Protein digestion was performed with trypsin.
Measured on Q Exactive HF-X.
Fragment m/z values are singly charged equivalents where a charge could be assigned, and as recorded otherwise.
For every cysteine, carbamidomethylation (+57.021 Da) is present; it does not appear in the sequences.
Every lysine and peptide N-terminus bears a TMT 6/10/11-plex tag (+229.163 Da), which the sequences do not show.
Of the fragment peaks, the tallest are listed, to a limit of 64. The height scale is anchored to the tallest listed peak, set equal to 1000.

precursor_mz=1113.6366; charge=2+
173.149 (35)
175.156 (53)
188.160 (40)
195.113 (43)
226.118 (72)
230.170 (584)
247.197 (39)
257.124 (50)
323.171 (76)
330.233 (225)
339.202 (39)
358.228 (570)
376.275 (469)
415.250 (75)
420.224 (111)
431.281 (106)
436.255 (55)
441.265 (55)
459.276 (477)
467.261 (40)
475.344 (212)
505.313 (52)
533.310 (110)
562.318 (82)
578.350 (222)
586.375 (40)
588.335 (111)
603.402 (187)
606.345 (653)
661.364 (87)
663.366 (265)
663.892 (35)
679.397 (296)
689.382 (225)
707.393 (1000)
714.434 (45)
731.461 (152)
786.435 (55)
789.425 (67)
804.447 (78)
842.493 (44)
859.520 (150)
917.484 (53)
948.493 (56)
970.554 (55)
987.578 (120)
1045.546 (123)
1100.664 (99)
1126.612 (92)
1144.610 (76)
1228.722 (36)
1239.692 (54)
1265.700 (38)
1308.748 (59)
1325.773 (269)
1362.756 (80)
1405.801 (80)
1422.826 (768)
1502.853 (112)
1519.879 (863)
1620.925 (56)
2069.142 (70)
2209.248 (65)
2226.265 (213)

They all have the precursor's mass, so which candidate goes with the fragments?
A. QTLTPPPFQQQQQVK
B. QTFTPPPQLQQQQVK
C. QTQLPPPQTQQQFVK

Option B. Match counts for b and y ions: 9 for A, 19 for B and 4 for C.

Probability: 0.99
Identified fragments: y1 (376.28) | y2 (475.34) | y3 (603.40) | y4 (731.46) | y5 (859.52) | y6 (987.58) | y7 (1100.66) | y8 (1228.72) | y9 (1325.77) | y10 (1422.83) | y11 (1519.88) | y12 (1620.93) | b1 (358.23) | b2 (459.28) | b3 (606.35) | b4 (707.39) | b5 (804.45) | b8 (1126.61) | b9 (1239.69) | y3-NH3 (586.38) | y4-NH3 (714.43) | y5-NH3 (842.49) | y6-NH3 (970.55) | y9-NH3 (1308.75) | y10-NH3 (1405.80) | y11-NH3 (1502.85) | b2-H2O (441.27) | b3-H2O (588.34) | b4-H2O (689.38) | b5-H2O (786.44) | a1 (330.23) | a2 (431.28) | a3 (578.35) | a4 (679.40) | p (2226.27) | internal-PP (195.11) | internal-PQ (226.12) | internal-QQ (257.12) | internal-PPQ (323.17) | internal-PQL (339.20) | internal-PPPQ (420.22) | internal-PPQL (436.26) | internal-PQLQ (467.26) | internal-PPPQL (533.31) | internal-PPPQLQ (661.36) | intact tag (230.17)